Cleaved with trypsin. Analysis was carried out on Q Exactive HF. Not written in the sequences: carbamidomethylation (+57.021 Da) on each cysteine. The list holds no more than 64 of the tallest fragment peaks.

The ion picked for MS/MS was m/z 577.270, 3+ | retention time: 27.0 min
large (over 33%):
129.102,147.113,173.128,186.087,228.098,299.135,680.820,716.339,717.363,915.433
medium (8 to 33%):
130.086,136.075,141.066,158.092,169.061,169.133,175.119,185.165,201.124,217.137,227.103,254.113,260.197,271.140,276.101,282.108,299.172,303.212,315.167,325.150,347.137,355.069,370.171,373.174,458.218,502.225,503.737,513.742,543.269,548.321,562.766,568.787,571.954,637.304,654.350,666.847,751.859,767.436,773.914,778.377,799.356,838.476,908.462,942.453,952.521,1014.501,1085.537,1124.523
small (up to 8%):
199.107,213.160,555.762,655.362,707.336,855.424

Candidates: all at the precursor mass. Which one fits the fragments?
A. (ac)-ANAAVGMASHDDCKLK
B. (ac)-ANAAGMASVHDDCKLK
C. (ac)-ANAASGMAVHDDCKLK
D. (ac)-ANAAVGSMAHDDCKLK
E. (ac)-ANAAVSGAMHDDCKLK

Candidate C. b and y ions matched: 12 for A, 13 for B, 16 for C, 12 for D and 12 for E.

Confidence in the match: near certain, 99%
Assignments: 147.113 [y1+], 260.197 [y2+], 548.321 [y4+], 778.377 [y6+], 915.433 [y7+], 458.218 [y7++], 1014.501 [y8+], 1085.537 [y9+], 543.269 [y9++], 637.304 [y11++], 680.820 [y12++], 716.339 [y13++], 751.859 [y14++], 228.098 [b2+], 299.135 [b3+], 370.171 [b4+], 129.102 [y1-H2O+], 130.086 [y1-NH3+], 707.336 [y13-H2O++], 282.108 [b3-NH3+], 271.140 [a3+], 276.101 [int SGM], 347.137 [int ASGM]